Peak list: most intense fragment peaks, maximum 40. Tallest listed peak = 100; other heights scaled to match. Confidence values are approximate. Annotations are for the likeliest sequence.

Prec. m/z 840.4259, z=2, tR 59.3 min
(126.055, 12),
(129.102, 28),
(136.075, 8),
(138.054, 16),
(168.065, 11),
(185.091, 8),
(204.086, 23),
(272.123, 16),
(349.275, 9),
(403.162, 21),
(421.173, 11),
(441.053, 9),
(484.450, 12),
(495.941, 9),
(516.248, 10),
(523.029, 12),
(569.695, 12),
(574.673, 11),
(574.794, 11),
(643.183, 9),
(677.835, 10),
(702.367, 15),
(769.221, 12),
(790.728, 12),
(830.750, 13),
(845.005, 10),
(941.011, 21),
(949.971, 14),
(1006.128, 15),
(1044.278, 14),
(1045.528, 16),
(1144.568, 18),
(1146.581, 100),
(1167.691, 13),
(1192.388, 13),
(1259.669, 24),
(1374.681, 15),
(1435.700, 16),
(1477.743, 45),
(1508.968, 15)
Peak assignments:
mz,ion
702.367,y6
1045.528,y9 +ETI
1146.581,y10 +T
1259.669,y11 +I
1477.743,y13 +SM
421.173,b4
185.091,b2-H2O
272.123,b3-H2O
403.162,b4-H2O
516.248,b5-H2O
Putative peptide: TTSMITETIIETDKP
Posterior probability: 90%
Formula: C71H122N16O28S
Theoretical neutral mass: 1678.8335 Da
Precursor error: +2.2 ppm
Intensity explained: 40%
Bond coverage: 5 of 14
From protein: Coatomer subunit delta (ARCN1, P53619)
Protein's organism: Bos taurus
Measured neutral mass: 1678.837 Da

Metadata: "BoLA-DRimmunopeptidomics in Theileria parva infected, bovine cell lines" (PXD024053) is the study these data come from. This one is from Bos taurus. Immunopeptidomics of Theileria parva-infected bovine lymphocyte cell lines with defined BoLA genotypes, to identify parasite peptides presented by BoLA-I and BoLA-DR as candidate T-cell antigens. These runs hold BoLA-DR (ILA-21) eluted peptides from individual cell lines, split into pooled odd and even HPLC fractions. The samples were not digested with a protease.